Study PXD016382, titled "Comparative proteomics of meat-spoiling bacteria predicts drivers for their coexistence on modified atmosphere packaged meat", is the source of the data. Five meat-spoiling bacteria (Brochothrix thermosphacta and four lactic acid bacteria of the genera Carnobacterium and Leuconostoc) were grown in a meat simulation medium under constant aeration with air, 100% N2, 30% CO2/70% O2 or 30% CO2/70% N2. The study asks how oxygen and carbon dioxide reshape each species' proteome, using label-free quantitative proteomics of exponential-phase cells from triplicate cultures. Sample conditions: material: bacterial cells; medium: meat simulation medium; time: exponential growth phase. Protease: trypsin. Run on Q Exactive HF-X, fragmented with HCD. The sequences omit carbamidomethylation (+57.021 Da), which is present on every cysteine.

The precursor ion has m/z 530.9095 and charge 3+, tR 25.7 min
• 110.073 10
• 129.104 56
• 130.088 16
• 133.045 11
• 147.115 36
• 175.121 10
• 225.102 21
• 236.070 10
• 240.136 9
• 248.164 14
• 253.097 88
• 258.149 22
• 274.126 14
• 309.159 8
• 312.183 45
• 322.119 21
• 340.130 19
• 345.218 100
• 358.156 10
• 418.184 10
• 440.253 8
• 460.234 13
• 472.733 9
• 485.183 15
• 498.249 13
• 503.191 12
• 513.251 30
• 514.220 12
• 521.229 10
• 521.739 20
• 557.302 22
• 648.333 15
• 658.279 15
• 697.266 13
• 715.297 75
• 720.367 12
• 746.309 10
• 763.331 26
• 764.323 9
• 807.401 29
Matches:
- KCISCNIGCADHR 99%
PTMs: only the fixed ones; Calculated monoisotopic mass: 1589.6861 Da; Precursor error: +12.9 ppm; Intensity explained: 25%; Bond coverage: 6 of 12; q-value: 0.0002; Measured neutral mass: 1589.707 Da; Residues the ladder does not order: K1-N6, A10-D11
Labelled peaks:
y1 175.121
y2 312.183
y4 498.249
y5 658.279
y6 715.297
y6++ 358.156
b6 763.331
b6-NH3 746.309
imm(H) 110.073
imm(C(cam)) 133.045
Likely co-fragmented peptide: DHSYPDPTK, charge 2, m/z 530.25; its peaks: y1 147.115, y2 248.164, b2 253.097, b3 340.130, y3 345.218, b4 503.191, y5 557.302, y6 720.367, y7 807.401